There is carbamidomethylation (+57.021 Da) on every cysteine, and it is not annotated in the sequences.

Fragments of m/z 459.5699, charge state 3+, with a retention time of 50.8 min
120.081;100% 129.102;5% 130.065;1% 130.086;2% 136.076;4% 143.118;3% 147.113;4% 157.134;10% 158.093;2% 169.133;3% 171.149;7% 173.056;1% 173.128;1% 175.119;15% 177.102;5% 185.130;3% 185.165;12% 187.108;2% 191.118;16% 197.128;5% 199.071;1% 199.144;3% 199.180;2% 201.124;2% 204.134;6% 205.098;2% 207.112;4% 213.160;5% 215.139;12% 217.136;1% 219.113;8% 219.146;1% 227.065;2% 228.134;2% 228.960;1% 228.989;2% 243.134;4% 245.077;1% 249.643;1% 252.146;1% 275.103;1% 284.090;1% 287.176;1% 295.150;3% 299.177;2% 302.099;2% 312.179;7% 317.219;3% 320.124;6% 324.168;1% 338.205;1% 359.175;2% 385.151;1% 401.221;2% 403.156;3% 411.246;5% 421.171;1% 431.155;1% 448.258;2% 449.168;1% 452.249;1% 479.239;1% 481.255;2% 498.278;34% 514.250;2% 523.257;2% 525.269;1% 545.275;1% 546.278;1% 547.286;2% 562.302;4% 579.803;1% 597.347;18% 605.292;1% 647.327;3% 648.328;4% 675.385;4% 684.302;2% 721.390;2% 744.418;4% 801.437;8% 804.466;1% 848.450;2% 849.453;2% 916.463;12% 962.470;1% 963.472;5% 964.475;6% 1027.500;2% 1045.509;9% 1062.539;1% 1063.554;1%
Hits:
* FAIEDGFVSVHR | 99%
Mods: none
Precursor error: -0.4 ppm
Explained intensity: 68%
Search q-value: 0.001
Peptide ends: one end was not made by the enzyme
Order taken from the database: F1-A2
Labelled peaks: F immonium at 120.081, AI-28 internal at 157.134, y1-17 at 158.093, DG internal at 173.056, y1 at 175.119, GF-28 internal at 177.102, AI internal at 185.130, VS internal at 187.108, a2 at 191.118, GF internal at 205.098, IE-28 internal at 215.139, b2 at 219.113, ED-18 internal at 227.065, IE internal at 243.134, ED internal at 245.077, y4^2+ at 249.643, EDG-18 internal at 284.090, y2-17 at 295.150, y5^2+ at 299.177, EDG internal at 302.099, y2 at 312.179, DGF internal at 320.124, SVH internal at 324.168, y7^2+ at 401.221, y3 at 411.246, EDGF internal at 449.168, y4-17 at 481.255, y4 at 498.278, y9-18^2+ at 514.250, y9^2+ at 523.257, y10^2+ at 579.803, y5 at 597.347, y6 at 744.418, y7 at 801.437, y8 at 916.463, y9-18 at 1027.500, y9 at 1045.509

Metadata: Experimental condition: organism: Metallosphaera javensis; material: whole cells; treatment: none (host monoculture). Protein digestion was performed with trypsin. For these measurements the instrument was Orbitrap Exploris 480 and fragmentation was done by HCD.